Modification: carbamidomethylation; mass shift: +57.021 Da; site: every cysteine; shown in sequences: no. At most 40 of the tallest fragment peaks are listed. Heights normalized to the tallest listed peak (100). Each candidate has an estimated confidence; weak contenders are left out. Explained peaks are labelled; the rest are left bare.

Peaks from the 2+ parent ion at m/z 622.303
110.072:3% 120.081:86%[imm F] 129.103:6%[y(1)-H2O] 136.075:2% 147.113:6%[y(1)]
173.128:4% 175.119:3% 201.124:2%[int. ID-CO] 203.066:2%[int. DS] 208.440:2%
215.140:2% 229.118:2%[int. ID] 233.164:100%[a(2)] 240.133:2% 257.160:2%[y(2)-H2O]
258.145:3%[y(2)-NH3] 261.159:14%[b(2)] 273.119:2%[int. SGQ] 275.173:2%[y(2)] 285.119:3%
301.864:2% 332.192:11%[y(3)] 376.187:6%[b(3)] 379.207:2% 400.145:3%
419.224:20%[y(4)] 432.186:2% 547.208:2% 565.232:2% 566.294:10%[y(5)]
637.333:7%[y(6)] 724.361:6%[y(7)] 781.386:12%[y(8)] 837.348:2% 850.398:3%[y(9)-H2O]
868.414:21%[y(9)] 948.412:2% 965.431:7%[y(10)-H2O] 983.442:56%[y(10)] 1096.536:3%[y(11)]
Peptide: FIDSGSAFSGQK [0.99]
PTMs: none
Calculated monoisotopic mass: 1242.5881 Da
Bond coverage: 11 of 11
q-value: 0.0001
Residues whose order the peaks leave open: none

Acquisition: Peptides were produced with trypsin as the protease. Recorded with HCD fragmentation (instrument: Q Exactive).